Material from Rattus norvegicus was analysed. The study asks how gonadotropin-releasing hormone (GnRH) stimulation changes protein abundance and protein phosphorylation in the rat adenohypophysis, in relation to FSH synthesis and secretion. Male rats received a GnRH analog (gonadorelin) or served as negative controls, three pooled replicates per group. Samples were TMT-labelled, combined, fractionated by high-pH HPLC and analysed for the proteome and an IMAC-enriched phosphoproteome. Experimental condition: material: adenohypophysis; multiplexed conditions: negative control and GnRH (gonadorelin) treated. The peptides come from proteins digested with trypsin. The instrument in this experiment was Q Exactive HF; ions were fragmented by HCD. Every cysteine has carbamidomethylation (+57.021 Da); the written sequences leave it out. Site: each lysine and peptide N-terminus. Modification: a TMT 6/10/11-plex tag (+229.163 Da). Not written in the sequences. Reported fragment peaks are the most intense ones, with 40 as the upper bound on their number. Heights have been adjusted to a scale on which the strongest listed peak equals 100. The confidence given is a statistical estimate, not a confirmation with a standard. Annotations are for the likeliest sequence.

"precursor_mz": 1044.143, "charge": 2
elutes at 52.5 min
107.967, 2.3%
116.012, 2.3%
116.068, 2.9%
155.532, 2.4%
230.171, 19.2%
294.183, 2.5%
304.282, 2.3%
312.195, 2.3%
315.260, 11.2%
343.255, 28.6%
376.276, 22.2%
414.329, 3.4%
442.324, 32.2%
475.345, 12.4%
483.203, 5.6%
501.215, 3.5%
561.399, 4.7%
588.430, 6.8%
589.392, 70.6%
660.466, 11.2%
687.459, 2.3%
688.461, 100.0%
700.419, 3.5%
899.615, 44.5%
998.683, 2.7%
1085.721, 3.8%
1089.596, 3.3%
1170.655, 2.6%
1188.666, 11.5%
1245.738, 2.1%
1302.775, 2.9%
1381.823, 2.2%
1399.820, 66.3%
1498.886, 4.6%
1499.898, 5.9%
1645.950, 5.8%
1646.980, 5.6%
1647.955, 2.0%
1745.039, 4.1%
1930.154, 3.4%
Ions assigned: cleaved tag (230.171) | int PLT-H2O (294.183) | int PLT (312.195) | a1 (315.260) | b1 (343.255) | y1 (376.276) | a2 (414.329) | b2 (442.324) | y2 (475.345) | int PGCSV (501.215) | a3 (561.399) | y3 (588.430) | b3 (589.392) | a4 (660.466) | b4 (688.461) | y11^2 (700.419) | y6 (899.615) | y7 (998.683) | y8 (1085.721) | b8 (1089.596) | b9-H2O (1170.655) | b9 (1188.666) | y9 (1245.738) | y10 (1302.775) | y11-H2O (1381.823) | y11 (1399.820) | y12 (1498.886) | y12 13C (1499.898) | y13 (1645.950) | y14 (1745.039)
Top candidate: IVFVPGCSVPLTIVK
ID confidence: 0.99
Molecular formula: C93[13C]8H169N19[15N]2O23S; Backbone bonds with an ion: 12 of 14; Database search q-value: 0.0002; Protein's organism: Rattus norvegicus; Residues whose order the peaks leave open: P10-T12